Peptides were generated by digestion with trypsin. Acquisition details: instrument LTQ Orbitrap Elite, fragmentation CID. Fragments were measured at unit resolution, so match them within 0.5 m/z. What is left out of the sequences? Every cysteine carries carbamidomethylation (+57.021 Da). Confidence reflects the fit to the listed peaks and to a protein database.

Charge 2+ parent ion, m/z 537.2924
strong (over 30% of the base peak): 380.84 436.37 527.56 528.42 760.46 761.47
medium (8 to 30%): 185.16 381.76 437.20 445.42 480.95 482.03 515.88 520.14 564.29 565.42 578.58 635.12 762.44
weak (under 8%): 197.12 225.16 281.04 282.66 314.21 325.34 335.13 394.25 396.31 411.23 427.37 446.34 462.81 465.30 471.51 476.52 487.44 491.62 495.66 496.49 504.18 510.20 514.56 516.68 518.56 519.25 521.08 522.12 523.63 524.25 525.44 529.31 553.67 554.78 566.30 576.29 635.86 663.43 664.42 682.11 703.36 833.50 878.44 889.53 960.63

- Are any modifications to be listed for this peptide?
  No reportable modification.

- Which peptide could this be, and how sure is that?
  LAEPVKTCR (confidence 0.99)

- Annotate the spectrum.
  y2 (335.13); y3 (436.37); y4 (564.29); y4++ (282.66); y5 (663.43); y6 (760.46); y6++ (380.84); y7 (889.53); y7++ (445.42); y8 (960.63); y8++ (480.95); b2 (185.16); b3 (314.21); b4 (411.23); prec-H2O++ (528.42); y3 isotope (437.20); y4 isotope (565.42); y5 isotope (664.42); y6 isotope (761.47)